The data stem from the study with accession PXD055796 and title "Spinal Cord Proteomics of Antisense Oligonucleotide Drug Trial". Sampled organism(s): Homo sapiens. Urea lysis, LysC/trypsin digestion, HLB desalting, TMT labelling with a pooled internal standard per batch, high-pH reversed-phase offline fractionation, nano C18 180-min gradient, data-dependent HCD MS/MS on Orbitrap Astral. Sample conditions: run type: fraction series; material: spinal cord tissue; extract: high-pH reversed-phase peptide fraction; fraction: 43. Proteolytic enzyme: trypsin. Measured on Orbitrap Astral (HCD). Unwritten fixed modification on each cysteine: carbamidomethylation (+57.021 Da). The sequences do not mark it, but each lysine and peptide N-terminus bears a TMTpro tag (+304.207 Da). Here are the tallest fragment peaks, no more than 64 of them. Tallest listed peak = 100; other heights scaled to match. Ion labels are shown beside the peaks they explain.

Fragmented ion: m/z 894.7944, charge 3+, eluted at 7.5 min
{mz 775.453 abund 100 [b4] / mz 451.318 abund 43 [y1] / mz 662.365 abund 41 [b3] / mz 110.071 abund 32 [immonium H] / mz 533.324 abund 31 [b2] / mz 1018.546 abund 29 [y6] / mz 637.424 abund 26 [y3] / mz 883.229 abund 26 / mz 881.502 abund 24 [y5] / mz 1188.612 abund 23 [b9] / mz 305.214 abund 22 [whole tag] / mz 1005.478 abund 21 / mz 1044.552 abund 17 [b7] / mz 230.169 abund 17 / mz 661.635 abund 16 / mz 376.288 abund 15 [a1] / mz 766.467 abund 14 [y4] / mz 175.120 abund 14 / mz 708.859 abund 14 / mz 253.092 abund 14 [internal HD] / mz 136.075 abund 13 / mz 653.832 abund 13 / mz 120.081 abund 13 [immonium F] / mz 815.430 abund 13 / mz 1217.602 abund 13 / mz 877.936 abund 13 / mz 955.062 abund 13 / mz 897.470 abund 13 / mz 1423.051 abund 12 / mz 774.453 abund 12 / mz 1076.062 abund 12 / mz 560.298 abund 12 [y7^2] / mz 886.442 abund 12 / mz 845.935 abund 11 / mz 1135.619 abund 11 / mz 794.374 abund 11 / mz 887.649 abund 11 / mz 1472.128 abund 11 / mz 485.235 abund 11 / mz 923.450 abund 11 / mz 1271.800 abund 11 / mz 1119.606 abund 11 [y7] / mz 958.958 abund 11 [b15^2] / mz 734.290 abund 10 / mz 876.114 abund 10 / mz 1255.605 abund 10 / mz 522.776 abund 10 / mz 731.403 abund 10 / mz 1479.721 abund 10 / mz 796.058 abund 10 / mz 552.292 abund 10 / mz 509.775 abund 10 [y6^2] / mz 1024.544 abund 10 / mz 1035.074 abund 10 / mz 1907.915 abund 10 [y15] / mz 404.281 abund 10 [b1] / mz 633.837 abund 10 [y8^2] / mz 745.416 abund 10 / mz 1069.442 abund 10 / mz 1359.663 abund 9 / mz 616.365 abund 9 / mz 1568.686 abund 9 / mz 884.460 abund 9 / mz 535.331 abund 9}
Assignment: VEELPGDSGVEFTHDESVK
How sure: 99%
Formula: C105[13C]14H186N24[15N]4O41
Precursor mass error: -2.5 ppm
Matched intensity: 51%
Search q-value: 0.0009
From protein: F-box only protein 2 (FBXO2, Q9UK22)
Neutral mass: 2681.361 Da